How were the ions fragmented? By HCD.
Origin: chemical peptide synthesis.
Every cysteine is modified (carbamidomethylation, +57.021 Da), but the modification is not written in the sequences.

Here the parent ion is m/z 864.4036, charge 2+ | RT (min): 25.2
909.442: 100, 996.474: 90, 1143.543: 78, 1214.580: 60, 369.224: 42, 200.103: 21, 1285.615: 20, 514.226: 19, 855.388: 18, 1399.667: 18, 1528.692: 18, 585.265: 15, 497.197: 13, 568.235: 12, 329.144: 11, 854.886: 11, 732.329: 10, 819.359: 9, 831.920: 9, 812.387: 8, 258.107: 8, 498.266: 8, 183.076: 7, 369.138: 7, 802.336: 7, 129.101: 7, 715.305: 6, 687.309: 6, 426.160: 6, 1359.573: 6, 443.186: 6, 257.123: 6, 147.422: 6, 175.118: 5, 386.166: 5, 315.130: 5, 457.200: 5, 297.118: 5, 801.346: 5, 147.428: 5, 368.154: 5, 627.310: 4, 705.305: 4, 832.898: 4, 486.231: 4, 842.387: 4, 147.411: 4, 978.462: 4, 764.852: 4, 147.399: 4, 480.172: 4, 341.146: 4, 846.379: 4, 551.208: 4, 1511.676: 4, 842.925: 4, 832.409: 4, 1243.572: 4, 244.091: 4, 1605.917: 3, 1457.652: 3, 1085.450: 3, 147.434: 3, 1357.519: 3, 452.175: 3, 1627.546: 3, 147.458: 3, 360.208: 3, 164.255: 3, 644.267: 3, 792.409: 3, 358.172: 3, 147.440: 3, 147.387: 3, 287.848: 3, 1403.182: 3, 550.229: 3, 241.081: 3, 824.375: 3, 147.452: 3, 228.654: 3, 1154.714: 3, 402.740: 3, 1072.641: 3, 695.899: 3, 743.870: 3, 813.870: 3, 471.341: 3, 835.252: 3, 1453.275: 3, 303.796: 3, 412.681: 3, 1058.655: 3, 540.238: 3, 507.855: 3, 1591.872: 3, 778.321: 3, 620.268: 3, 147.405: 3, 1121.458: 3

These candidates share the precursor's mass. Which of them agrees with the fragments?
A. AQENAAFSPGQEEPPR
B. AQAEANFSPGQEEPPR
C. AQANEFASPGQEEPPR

Candidate A: AQENAAFSPGQEEPPR. For the b and y ions, the match counts are 21 for A, 16 for B and 16 for C.

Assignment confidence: 0.99
Peak annotations:
| m/z | ion |
|---|---|
| 175.118 | y1 |
| 183.076 | b2-NH3 |
| 200.103 | b2 |
| 244.091 | internal EN |
| 257.123 | internal NAA |
| 258.107 | internal QE |
| 297.118 | internal ENA-H2O |
| 315.130 | internal ENA |
| 329.144 | b3 |
| 369.224 | y3 |
| 386.166 | internal ENAA |
| 426.160 | b4-NH3 |
| 443.186 | b4 |
| 486.231 | a5 |
| 497.197 | b5-NH3 |
| 498.266 | y4 |
| 514.226 | b5 |
| 568.235 | b6-NH3 |
| 585.265 | b6 |
| 627.310 | y5 |
| 715.305 | b7-NH3 |
| 732.329 | b7 |
| 764.852 | y14 2+ |
| 801.346 | b8-H2O |
| 802.336 | b8-NH3 |
| 812.387 | y7 |
| 819.359 | b8 |
| 855.388 | precursor-H2O 2+ |
| 909.442 | y8 |
| 978.462 | y9-H2O |
| 996.474 | y9 |
| 1143.543 | y10 |
| 1214.580 | y11 |
| 1285.615 | y12 |
| 1359.573 | b13 |
| 1399.667 | y13 |
| 1511.676 | y14-NH3 |
| 1528.692 | y14 |